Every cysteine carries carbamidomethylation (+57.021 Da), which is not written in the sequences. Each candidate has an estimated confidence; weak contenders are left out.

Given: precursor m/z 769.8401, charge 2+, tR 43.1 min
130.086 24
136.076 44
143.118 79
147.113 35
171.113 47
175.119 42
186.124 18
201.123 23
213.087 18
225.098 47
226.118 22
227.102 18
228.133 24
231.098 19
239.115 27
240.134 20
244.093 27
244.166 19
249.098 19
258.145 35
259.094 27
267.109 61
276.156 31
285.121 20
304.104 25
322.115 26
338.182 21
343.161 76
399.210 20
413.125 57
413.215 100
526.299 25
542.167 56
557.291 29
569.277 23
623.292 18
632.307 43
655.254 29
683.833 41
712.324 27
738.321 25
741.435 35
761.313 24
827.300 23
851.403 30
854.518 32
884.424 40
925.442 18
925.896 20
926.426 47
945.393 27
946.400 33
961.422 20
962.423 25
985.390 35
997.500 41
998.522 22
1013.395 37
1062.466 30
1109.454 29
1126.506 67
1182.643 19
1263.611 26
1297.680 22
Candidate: DCHELDGWIHEK, probability 99%
Matched intensity: 28% | Backbone bonds with an ion: 10 of 11 | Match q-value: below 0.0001
Fragment assignments:
mz,ion
130.086,y1-17
147.113,y1
258.145,y2-18
276.156,y2
413.125,b3
413.215,y3
526.299,y4
542.167,b4
632.307,y10(2+)
655.254,b5
712.324,y11(2+)
827.300,b7
884.424,y7
997.500,y8
1263.611,y10

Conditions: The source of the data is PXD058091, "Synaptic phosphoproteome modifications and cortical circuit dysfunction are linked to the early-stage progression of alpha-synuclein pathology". The origin of the sample is Mus musculus. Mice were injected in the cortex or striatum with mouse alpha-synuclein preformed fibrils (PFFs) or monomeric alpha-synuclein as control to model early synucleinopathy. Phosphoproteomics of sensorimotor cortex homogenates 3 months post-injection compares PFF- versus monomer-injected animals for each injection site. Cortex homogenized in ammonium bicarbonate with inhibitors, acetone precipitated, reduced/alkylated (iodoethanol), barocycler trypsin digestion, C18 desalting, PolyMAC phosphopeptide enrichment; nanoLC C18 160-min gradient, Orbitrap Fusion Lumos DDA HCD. Sample conditions: strain: C57; material: sensorimotor cortex homogenate; treatment: alpha-synuclein preformed fibrils; time: 3 months post-injection; extract: phosphopeptide enrichment (PolyMAC). Digestion protease: trypsin. How were the spectra acquired? On Orbitrap Fusion Lumos, using HCD.